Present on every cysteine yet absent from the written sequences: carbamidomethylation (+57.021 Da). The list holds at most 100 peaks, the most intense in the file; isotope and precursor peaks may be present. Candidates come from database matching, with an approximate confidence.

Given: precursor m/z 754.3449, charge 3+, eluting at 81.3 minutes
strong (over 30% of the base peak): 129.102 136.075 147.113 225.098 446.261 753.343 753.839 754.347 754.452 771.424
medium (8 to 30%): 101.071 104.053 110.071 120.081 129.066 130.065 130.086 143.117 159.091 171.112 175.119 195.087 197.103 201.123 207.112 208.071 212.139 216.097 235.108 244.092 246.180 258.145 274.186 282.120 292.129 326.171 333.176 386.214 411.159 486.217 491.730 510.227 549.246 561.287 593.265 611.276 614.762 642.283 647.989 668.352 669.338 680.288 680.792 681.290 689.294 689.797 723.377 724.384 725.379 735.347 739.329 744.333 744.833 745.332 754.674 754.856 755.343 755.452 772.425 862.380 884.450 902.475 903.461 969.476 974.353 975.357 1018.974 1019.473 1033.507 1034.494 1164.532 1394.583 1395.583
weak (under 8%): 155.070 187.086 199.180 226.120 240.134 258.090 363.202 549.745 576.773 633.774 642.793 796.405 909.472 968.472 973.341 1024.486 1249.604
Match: SHGEVTQKDDMMMPIDLGEK
P(correct): 0.99
Mods: none | Error: -2.0 ppm | Matched intensity: 52% | Backbone bonds with an ion: 16 of 19 | Protein match: Intermembrane lipid transfer protein VPS13A (VPS13A, Q96RL7) | Organism: Homo sapiens | Precursor neutral mass: 2260.013 Da | Order not shown by the fragments: S1-H2, P14-I15, G18-E19
Ions assigned:
101.071: imm. Q
104.053: imm. M
110.071: imm. H
129.102: y1-H2O
130.086: y1-NH3
143.117: internal LG-CO
147.113: y1
171.112: internal LG
195.087: internal HG
197.103: a2
201.123: internal VT
225.098: b2
258.145: y2-H2O
282.120: b3
326.171: internal PID
333.176: y3
386.214: y7^2
411.159: b4
446.261: y4
491.730: b9^2
510.227: b5
549.246: b10^2
549.745: b10^2 13C
561.287: y5
593.265: b6-H2O
611.276: b6
614.762: b11^2
680.288: b12^2
680.792: b12^2 13C
681.290: b12^2 13C2
689.294: y12-NH3^2
689.797: y12-NH3^2 13C
739.329: b7
754.347: precursor^3
771.424: y7
772.425: y7 13C
884.450: y8-H2O
902.475: y8
1018.974: y18^2
1019.473: y18^2 13C
1033.507: y9
1164.532: y10
1394.583: y12
1395.583: y12 13C

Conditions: Source species: Homo sapiens. The sample: material: ejaculated spermatozoa. The peptides come from proteins digested with trypsin. Precursors were fragmented using HCD.